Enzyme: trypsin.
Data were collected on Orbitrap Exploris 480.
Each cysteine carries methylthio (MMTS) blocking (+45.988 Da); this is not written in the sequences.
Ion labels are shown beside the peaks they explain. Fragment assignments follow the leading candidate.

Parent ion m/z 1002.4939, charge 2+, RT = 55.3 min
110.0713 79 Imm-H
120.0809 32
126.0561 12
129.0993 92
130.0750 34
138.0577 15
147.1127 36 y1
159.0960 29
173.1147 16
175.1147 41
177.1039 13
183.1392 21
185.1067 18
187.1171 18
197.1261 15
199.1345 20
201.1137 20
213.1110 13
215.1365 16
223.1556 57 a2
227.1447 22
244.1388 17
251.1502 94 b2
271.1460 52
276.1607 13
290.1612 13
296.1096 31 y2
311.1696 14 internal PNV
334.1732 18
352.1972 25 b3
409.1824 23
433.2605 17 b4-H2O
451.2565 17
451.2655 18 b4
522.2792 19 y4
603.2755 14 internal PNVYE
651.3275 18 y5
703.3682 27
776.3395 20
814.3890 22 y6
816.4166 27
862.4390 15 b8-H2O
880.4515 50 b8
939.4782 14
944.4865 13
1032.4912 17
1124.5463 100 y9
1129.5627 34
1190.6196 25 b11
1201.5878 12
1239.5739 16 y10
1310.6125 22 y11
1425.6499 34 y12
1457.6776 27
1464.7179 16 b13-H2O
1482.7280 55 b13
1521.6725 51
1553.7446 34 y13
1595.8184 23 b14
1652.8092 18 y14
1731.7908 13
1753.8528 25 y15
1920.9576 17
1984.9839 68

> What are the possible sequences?
HLTVKDADPNVYELLCK, probability 0.99

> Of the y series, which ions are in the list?
y1, y2, y4, y5, y6, y9, y10, y11, y12, y13, y14 and y15.

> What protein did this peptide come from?
Serotransferrin-2 (tf2, A0AAD8DEM1, Acipenser oxyrinchus), residues 223 to 239.

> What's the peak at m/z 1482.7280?
Ion: b13. m/z: 1482.7280. Corresponds to the first 13 residues (HLTVKDADPNVYE), charge 1+.